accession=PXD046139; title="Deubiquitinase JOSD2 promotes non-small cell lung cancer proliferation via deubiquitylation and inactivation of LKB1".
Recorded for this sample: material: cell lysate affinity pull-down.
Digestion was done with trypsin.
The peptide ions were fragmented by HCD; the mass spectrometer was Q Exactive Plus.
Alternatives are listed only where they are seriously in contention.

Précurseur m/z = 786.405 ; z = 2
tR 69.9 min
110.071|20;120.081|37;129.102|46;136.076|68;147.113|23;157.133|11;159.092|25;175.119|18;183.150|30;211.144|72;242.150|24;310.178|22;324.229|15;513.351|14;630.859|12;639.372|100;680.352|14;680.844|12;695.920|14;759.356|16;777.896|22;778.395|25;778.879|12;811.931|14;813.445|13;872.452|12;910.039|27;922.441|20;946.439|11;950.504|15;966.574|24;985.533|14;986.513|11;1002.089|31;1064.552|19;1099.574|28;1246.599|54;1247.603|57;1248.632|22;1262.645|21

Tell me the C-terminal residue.
Lysine, written K.

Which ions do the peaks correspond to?
y1 = 147.113 | y2 = 310.178 | y6 = 813.445 | y7 = 950.504 | y8 = 1064.552 | b6 = 759.356 | b7 = 872.452 | b8 = 985.533 | b9 = 1099.574 | b10 = 1262.645 | y1-18 = 129.102 | parent-17^2 = 777.896 | immonium H = 110.071 | immonium Y = 136.076 | immonium W = 159.092 | parent-17^2 13C = 778.395

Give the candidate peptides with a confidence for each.
1) [Gln->pyro-Glu]-QPLWNHLLNYYK: high

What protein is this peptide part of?
Regulator of nonsense transcripts 1 (UPF1, Q92900), residues 893 to 904.

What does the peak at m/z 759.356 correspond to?
Ion: b6. m/z: 759.356. Corresponds to the first 6 residues (QPLWNH), charge 1+.

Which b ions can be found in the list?
b6, b7, b8, b9 and b10.

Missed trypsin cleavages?
Missed cleavages: none.